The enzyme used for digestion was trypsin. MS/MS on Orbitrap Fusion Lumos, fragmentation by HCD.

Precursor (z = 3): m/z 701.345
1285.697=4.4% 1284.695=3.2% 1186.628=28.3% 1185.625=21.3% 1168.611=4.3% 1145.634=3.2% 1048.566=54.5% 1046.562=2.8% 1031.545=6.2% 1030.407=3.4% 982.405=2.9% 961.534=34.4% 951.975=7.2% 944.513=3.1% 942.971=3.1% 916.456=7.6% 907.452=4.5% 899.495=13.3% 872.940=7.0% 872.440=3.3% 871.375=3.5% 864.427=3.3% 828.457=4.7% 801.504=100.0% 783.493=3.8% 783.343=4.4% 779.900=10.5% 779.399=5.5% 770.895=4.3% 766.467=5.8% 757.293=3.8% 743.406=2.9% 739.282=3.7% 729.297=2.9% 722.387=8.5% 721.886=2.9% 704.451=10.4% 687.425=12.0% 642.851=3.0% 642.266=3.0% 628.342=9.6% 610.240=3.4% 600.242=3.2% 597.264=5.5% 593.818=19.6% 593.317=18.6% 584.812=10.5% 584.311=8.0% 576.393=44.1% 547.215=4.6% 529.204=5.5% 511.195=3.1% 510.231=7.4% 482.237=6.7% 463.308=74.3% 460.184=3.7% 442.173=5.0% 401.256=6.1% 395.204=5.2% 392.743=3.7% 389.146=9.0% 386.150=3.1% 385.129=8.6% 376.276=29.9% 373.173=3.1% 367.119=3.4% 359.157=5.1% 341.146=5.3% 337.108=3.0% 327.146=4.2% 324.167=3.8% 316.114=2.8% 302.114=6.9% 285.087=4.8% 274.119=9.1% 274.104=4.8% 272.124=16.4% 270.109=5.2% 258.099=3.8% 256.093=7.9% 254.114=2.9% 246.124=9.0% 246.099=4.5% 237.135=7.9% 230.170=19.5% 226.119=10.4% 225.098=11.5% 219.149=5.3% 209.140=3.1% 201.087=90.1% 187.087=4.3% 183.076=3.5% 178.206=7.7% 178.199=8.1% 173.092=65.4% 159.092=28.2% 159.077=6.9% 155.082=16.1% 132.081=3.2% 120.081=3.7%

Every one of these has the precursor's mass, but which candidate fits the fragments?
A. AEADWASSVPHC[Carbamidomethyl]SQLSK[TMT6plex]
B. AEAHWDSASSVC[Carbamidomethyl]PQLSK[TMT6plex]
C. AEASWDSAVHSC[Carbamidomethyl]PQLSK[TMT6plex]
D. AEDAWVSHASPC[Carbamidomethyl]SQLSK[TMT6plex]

C fits best.

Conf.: confident, 99%
Peaks accounted for:
ion	m/z
y5	801.504
b2	201.087
y2	463.308
a2	173.092
y7	1048.566
y3	576.393
y6	961.534
y1	376.276
y8 isotope	1186.628
Imm-W	159.092
y8	1185.625
y8++ isotope	593.818
tag ion	230.170
y8++	593.317
b3	272.124
y4-NH3	687.425
internal HS	225.098
y8-H2O++ isotope	584.812
internal PQ	226.119
y4	704.451
internal SW	274.119
internal SW-CO	246.124
internal SWD	389.146
internal HSC[Carbamidomethyl]	385.129
y8-H2O++	584.311
internal VH	237.135
internal DSA-H2O	256.093
internal WD	302.114
internal AS	159.077
y7-NH3	1031.545
y5++	401.256
y12++	779.399
b4-H2O	341.146
internal SAVH	395.204
b4	359.157
internal DSA	274.104
y9 isotope	1285.697
y5-H2O	783.493
internal VHS	324.167
y5-NH3++	392.743
internal ASWD	460.184
b2-H2O	183.076
internal HSC[Carbamidomethyl]-H2O	367.119
y13++	872.440
y9	1284.695
internal C[Carbamidomethyl]PQ	386.150
y6-NH3	944.513
internal VH-CO	209.140
internal DSAV	373.173
y9++	642.851
b12-H2O++	642.266
y11++	721.886
b3-H2O	254.114